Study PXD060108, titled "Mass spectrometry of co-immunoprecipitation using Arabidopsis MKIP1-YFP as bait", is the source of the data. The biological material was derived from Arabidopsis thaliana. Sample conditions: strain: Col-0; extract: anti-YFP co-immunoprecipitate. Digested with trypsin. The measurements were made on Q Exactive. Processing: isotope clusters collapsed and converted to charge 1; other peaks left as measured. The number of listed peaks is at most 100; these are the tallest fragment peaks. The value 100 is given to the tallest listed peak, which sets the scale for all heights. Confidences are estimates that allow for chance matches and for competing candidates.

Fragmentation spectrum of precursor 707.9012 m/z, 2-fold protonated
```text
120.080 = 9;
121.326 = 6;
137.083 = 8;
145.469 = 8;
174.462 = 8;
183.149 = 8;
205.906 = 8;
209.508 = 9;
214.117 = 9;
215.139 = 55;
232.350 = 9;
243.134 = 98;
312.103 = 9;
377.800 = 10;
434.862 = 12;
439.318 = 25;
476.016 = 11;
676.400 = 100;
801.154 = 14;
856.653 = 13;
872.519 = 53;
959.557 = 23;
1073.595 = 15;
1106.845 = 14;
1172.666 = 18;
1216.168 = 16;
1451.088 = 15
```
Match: LEVNSPVPVGLYK, fairly confident
Modifications: none | Chemical formula: C66H107N15O19 | Matched intensity: 64% | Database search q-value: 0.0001
Annotation: 214.117: int. VN; 215.139: a2; 243.134: b2; 676.400: y6; 872.519: y8; 959.557: y9; 1073.595: y10; 1172.666: y11